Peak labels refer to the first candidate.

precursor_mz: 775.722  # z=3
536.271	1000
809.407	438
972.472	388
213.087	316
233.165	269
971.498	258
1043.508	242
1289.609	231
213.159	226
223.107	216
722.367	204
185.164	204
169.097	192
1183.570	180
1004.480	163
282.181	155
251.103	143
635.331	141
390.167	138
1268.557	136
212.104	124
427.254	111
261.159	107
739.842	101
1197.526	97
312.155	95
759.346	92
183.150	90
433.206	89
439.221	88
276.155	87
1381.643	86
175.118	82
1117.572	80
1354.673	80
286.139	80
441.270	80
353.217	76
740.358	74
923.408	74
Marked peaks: 185.164 a2, 213.087 internal DP, 213.159 b2, 223.107 internal YS-CO, 251.103 internal YS, 276.155 y2, 286.139 internal DVA, 312.155 internal PDV, 390.167 internal PYE, 427.254 b4, 439.221 y3, 536.271 y4, 635.331 y5, 722.367 y6, 809.407 y7, 971.498 b9, 972.472 y8, 1043.508 y9, 1183.570 b11, 1354.673 y12
Proposed sequence: LVVDLTNTDPDVAYSSVPYEK [high]
Molecular formula: C104H161N23O37; Share of listed intensity explained: 66%; Cleavages seen: 12 of 20; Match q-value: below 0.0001; Protein's organism: Bos taurus; Precursor neutral mass: 2324.144 Da

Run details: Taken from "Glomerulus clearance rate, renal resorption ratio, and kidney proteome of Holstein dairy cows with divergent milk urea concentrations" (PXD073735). The sample was prepared from Bos taurus. The sample: strain: German Holstein; material: kidney cortex and medulla; medium: total mixed ration, 15% crude protein. The proteins were cleaved with trypsin. These spectra were measured on Q Exactive HF.